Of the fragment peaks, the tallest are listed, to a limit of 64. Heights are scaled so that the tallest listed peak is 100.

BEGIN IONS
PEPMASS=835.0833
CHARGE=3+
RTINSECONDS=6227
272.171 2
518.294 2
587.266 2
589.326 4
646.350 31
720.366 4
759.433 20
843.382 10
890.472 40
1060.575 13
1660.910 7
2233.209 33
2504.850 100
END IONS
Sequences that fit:
#1 AEATDVANAVLDGTDGIMLGAETLR 0.90
Mods: none
Elemental formula: C104H175N29O40S
Calculated mass: 2502.2272 Da
Backbone bonds with an ion: 8 of 24
Observed mass: 2502.228 Da
Order not shown by the fragments: A1-V6, A7-A9, V10-D15, G16-I17, E22-R25
Fragment ions:
- 890.47: y8
- 646.35: y6
- 759.43: y7
- 1060.58: y10
- 843.38: b9
- 589.33: y5
- 587.27: b6
- 518.29: y4

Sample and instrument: Species sampled: Physcomitrium patens. Digestion protease: trypsin. Instrument of acquisition: LTQ Orbitrap Velos.